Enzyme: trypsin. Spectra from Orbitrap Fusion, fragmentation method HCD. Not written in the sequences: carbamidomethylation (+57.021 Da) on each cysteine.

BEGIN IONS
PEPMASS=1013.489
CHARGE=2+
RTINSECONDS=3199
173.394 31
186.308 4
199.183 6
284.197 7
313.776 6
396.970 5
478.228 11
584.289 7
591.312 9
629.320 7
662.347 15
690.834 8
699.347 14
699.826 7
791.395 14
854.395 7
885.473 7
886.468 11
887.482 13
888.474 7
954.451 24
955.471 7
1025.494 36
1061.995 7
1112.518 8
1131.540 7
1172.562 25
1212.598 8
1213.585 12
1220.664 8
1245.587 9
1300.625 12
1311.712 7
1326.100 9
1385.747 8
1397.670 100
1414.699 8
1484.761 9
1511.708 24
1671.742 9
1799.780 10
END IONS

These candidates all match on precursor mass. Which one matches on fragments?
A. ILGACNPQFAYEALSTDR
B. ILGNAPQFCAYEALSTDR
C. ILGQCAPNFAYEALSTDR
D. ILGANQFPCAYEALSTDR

A
The number of matched b and y ions is 15 for A, 8 for B, 9 for C and 9 for D.

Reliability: 99%
Peak annotations:
- a2, 199.183
- b3, 284.197
- y4, 478.228
- y5, 591.312
- b6, 629.320
- y6, 662.347
- y12-NH3++, 690.834
- y12++, 699.347
- y7, 791.395
- y8, 954.451
- y9, 1025.494
- y10, 1172.562
- y11, 1300.625
- y12, 1397.670
- y13, 1511.708
- y14, 1671.742
- y16, 1799.780